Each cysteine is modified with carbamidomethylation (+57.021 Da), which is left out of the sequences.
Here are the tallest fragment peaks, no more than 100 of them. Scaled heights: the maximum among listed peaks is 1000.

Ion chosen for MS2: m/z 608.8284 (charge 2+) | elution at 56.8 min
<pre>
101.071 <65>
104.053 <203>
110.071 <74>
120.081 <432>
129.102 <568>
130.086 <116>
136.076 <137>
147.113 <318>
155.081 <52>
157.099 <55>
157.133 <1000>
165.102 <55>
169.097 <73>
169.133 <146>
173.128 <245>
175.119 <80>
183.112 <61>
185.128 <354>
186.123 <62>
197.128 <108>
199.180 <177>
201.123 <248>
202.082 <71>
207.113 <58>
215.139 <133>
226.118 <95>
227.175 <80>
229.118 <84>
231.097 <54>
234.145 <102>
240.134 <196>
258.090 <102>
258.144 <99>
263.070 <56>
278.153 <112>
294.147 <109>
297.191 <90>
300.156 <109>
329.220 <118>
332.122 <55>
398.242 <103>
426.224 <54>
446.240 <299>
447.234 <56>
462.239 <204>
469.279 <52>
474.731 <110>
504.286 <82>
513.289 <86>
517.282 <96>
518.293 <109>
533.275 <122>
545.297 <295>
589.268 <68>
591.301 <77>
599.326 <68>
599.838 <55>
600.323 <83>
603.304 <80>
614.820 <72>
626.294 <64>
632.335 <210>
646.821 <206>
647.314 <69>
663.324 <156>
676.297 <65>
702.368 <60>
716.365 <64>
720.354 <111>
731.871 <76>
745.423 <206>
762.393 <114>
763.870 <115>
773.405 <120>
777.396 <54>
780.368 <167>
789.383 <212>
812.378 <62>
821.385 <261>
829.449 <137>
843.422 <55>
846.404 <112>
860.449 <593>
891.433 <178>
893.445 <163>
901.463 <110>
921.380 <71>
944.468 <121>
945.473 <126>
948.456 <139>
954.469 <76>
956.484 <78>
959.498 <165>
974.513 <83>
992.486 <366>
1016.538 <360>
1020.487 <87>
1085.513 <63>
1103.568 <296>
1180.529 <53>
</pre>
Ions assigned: 147.113 y1 | 234.145 y2 | 518.293 y5 | 632.335 y6 | 745.423 y7 | 860.449 y8 | 1016.538 y10 | 1103.568 y11 | 201.123 b2 | 258.144 b3 | 129.102 y1-H2O | 130.086 y1-NH3 | 329.220 y3-H2O | 843.422 y8-NH3 | 183.112 b2-H2O | 240.134 b3-H2O | 173.128 a2
Best hit: LSGVDLNGNLSK, probability 0.99
PTMs: none | Chemical formula: C51H89N15O19 | Error: -3.0 ppm | Backbone bonds with an ion: 9 of 11 | Protein: TonB-dependent receptor (DWX27_13970, A0AAQ0LLX3) | Position in protein: 953-964 | Species: Bacteroides intestinalis | Measured neutral mass: 1215.642 Da
Looks chimeric with: ALDSFSGKDQMIAPAM(ox)K, 3+, precursor 609.29. Ions: 185.128 b2 | 294.147 y2 | 300.156 b3 | 462.239 y4 | 533.275 y5 | 777.396 y7 | 1020.487 y9 | 1180.529 b11

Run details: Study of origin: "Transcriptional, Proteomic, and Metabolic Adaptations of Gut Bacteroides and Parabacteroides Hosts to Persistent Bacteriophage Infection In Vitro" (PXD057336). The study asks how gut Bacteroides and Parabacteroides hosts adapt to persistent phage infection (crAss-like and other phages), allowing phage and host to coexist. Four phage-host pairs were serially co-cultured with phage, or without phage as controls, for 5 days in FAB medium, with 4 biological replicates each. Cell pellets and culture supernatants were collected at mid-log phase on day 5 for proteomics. Peptides were produced with trypsin as the protease. The fragmentation method was HCD, and the measurements were made on Orbitrap Exploris 480.